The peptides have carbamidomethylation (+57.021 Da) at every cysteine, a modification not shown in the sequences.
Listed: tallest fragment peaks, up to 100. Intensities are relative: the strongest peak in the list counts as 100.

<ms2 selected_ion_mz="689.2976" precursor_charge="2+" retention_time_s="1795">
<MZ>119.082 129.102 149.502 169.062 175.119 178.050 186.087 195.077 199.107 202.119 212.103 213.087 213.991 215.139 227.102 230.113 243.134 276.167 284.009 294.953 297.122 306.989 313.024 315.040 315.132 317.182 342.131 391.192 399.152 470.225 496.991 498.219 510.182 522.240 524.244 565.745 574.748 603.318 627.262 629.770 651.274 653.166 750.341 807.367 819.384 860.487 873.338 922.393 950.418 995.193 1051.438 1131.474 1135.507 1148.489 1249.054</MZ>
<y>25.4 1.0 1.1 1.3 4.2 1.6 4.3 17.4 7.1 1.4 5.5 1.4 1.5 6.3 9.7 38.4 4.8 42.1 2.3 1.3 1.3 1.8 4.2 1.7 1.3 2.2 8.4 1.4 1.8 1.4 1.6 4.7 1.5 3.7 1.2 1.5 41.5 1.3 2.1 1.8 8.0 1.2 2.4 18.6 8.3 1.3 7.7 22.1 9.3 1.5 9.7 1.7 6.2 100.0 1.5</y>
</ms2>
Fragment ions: 175.119: y1, 276.167: y2, 391.192: y3, 651.274: y5, 750.341: y6, 807.367: y7, 922.393: y8, 1051.438: y9, 1148.489: y10, 574.748: y10++, 230.113: b2, 565.745: y10-H2O++, 629.770: y11-H2O++, 212.103: b2-H2O, 213.087: b2-NH3, 202.119: a2, 199.107: internal-PE-CO, 227.102: internal-PE, 342.131: internal-PED, 399.152: internal-PEDG, 498.219: internal-PEDGV, 627.262: internal-PEDGVE
Candidate peptides:
1) TQPEDGVEMDTR 0.99
Molecular formula: C54H88N16O24S; Mass error: -5.2 ppm; Matched intensity: 72%

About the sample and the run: Derived from Homo sapiens. Fragmented using HCD.